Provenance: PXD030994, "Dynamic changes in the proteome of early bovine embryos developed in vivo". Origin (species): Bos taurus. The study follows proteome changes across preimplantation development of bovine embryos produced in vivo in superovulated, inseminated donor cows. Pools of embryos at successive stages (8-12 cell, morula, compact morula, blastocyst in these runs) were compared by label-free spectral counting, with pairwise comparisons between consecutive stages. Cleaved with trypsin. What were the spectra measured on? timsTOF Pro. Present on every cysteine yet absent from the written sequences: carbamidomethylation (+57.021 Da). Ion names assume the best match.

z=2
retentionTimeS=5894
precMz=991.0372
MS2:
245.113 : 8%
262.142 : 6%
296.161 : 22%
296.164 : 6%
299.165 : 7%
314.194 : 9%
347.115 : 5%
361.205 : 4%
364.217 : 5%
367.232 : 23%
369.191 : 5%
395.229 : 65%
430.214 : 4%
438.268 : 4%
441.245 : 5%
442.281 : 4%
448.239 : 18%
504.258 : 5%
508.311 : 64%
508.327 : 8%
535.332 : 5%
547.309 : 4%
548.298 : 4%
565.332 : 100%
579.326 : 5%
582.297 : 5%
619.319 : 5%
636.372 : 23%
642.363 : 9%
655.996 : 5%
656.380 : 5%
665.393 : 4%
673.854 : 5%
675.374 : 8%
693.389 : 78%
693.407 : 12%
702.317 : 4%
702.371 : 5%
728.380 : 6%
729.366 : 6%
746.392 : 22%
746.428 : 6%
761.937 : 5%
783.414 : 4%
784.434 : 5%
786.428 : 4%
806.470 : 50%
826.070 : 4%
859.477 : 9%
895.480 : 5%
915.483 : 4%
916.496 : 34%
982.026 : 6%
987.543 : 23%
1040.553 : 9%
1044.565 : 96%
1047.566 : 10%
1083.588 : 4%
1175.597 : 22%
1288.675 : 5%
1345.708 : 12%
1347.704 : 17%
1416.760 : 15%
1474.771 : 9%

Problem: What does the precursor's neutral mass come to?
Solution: The calculation (m/z − 1.00728) × 2 returns 1980.060 Da.

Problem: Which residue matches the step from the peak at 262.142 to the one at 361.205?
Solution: Subtraction gives 99.063, which matches the residue mass of valine (V) (99.068).

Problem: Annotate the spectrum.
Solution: 565.332 b6, 1044.565 y11, 693.389 b8, 395.229 b4, 508.311 b5, 806.470 b9, 916.496 y9, 367.232 a4, 636.372 b7, 987.543 y10, 296.161 b3, 746.392 y7, 1175.597 y12, 448.239 y4, 1416.760 y15, 1345.708 y14, 1047.566 b12-18, 859.477 y8, 245.113 y2-17, 675.374 y6, 728.380 y7-18, 982.026 p-18^2, 262.142 y2, 729.366 y7-17, 1288.675 y13, 361.205 y3, 547.309 y5, 548.298 b6-17, 665.393 a8

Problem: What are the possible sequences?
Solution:
* [-17.0265]-QLAVLGAGLMGAGIAQVSVDK, 0.99

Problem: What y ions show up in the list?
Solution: y2, y3, y4, y5, y6, y7, y8, y9, y10, y11, y12, y13, y14 and y15.